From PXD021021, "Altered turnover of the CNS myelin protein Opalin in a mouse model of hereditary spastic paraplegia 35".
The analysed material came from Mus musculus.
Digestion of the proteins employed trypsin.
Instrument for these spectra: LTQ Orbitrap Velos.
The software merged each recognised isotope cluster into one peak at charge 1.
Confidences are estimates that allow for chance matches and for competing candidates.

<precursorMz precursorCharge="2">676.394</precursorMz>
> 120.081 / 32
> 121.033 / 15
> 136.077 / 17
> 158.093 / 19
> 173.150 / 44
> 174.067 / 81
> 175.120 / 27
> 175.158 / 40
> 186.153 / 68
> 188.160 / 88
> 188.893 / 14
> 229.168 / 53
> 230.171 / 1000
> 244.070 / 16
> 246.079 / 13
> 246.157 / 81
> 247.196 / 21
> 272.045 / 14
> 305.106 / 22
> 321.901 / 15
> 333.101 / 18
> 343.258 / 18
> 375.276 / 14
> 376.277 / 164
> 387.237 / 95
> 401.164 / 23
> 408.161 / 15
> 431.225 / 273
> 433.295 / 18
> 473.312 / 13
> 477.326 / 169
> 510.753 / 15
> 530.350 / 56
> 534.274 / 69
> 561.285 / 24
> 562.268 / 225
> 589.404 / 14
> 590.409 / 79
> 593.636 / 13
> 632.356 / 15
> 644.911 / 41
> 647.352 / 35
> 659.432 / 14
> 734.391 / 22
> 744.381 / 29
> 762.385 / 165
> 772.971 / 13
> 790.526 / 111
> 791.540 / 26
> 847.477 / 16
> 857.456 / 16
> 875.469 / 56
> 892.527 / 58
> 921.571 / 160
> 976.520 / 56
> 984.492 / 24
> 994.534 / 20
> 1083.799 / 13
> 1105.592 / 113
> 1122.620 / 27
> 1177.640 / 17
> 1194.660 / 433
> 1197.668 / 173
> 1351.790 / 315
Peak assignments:
  230.171 whole tag
  1351.790 precursor
  477.326 y2
  762.385 b6
  376.277 y1
  590.409 y3
  534.274 b4
  976.520 b8
  875.469 b7
  647.352 b5
  120.081 imm. F
  744.381 b6-H2O
  734.391 a6
  847.477 a7
  857.456 b7-H2O
What it could be: {"WFLSLDLTK[+229.1629]": "very high"}
Formula: C63[13C]4H103N12[15N]O16
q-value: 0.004
Organism: Mus musculus
Neutral mass: 1350.773 Da
Order not shown by the fragments: W1-S4